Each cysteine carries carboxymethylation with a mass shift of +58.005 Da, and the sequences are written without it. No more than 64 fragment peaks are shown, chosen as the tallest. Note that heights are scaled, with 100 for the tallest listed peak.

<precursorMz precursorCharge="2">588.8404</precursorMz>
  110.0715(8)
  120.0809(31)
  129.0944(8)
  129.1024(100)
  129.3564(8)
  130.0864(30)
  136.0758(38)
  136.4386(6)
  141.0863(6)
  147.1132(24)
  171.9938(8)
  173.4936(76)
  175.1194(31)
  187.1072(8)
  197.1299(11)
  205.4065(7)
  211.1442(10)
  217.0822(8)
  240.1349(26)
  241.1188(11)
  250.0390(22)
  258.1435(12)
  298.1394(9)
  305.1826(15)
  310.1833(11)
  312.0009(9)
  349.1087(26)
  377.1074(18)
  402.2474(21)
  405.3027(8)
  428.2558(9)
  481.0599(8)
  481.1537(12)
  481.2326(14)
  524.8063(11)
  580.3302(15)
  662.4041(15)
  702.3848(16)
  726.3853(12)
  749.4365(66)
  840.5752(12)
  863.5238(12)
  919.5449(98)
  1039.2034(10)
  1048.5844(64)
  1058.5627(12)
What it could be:
1) KEGLSFLGGLR [very high]
PTMs: none
Chemical formula: C53H89N15O15
Monoisotopic mass: 1175.6663 Da
Precursor error: -0.0 ppm
Cleavages seen: 6 of 10
Source protein: Rab11 family-interacting protein 1 (RAB11FIP1, Q6WKZ4)
Protein positions: 296-306
Protein's organism: Homo sapiens
Precursor neutral mass: 1175.666 Da
Peak labels:
m/z 919.5449: y(9)
m/z 749.4365: y(7)
m/z 1048.5844: y(10)
m/z 120.0809: imm F
m/z 175.1194: y(1)
m/z 240.1349: b(2)-H2O
m/z 402.2474: y(4)
m/z 580.3302: prec-NH3 2+
m/z 662.4041: y(6)
m/z 258.1435: b(2)
m/z 524.8063: y(10) 2+
m/z 241.1188: b(2)-NH3
m/z 428.2558: b(4)
m/z 298.1394: b(3)-NH3

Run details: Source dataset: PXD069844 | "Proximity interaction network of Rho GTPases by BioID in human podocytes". Organism(s): Homo sapiens. The sample: material: immortalized podocytes, streptavidin pulldown; treatment: BioID bait Rac1; genotype: wild type. The protease here was trypsin. Spectra were acquired on Orbitrap Fusion.